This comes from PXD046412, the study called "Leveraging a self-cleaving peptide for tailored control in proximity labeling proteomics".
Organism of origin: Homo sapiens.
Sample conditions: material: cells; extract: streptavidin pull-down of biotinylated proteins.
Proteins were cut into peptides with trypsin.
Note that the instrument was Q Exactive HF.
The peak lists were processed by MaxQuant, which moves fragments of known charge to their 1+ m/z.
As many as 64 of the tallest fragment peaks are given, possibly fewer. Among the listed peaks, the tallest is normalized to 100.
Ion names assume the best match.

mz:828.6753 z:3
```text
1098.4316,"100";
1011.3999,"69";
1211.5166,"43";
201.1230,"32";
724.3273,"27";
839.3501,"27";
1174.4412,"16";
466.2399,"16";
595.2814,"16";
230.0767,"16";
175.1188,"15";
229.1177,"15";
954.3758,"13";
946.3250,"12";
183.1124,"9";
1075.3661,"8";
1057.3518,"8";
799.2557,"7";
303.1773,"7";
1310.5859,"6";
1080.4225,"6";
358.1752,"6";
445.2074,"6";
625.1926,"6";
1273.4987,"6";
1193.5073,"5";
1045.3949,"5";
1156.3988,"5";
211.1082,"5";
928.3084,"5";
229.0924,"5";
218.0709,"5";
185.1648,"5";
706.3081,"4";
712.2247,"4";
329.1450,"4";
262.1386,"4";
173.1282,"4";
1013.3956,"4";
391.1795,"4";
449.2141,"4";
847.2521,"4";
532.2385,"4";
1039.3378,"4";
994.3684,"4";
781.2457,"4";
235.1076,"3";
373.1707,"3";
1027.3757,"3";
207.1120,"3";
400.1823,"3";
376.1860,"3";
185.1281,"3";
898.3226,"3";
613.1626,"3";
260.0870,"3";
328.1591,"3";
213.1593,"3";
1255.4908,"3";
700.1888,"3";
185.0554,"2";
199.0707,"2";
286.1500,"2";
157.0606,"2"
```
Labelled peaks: 175.1188 (y1 +R), 303.1773 (y2 +Q), 466.2399 (y3 +Y), 595.2814 (y4 +E), 724.3273 (y5 +E), 839.3501 (y6 +D), 954.3758 (y7 +D), 1011.3999 (y8 +G), 1098.4316 (y9 +S), 1211.5166 (y10 +L), 1310.5859 (y11 +V), 229.1177 (b2 +EV), 376.1860 (b3 +F), 946.3250 (b8), 1075.3661 (b9 +E), 1174.4412 (b10 +V), 1273.4987 (b11 +V), 286.1500 (y2-NH3), 449.2141 (y3-NH3), 706.3081 (y5-H2O), 994.3684 (y8-NH3), 1080.4225 (y9-H2O), 1193.5073 (y10-H2O), 211.1082 (b2-H2O), 358.1752 (b3-H2O), 445.2074 (b4-H2O), 532.2385 (b5-H2O), 928.3084 (b8-H2O), 1057.3518 (b9-H2O), 1255.4908 (b11-H2O), 201.1230 (a2), 185.1648 (VL-CO internal), 207.1120 (FS-CO internal), 213.1593 (VL internal), 235.1076 (FS internal), 260.0870 (SGD internal), 373.1707 (LSGD internal)
Possible peptides:
1. EVFSSC(+119.00)SSEVVLSGDDEEYQR, 0.85
PTMs: cysteinylation on C6
Formula: C101H154N26O43S2
Monoisotopic mass: 2483.0104 Da
Mass error: -2.6 ppm
Intensity explained: 81%
Species: Homo sapiens